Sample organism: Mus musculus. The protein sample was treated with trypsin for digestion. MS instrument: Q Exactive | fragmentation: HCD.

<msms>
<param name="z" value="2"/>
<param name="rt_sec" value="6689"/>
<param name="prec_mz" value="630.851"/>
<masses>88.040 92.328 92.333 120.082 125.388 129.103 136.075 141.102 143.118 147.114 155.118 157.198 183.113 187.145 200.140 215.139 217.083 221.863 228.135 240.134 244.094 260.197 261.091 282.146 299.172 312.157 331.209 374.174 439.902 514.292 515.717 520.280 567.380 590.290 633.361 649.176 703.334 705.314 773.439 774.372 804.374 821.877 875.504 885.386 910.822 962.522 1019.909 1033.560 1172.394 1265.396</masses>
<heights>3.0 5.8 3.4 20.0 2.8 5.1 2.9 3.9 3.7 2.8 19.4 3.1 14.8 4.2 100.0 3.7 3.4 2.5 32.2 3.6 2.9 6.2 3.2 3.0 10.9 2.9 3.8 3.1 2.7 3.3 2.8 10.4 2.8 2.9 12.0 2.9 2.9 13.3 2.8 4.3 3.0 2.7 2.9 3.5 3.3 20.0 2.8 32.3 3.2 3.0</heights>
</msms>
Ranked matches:
1. NIASEIIMEIK 0.99
Theoretical neutral mass: 1259.6795 Da
Intensity explained: 59%
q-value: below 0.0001
Protein match: Endothelin-converting enzyme 1 (Ece1, Q4PZA2)
Observed mass: 1259.687 Da
Stretches of unproven order: N1-I2, S4-I6, M8-E9
Peaks accounted for:
ion	m/z
a2	200.140
y9	1033.560
b2	228.135
y8	962.522
y5	633.361
b3	299.172
y4	520.280
y2	260.197
y1-H2O	129.103
internal SE	217.083
internal ME	261.091
internal IME	374.174
b3-NH3	282.146
y1	147.114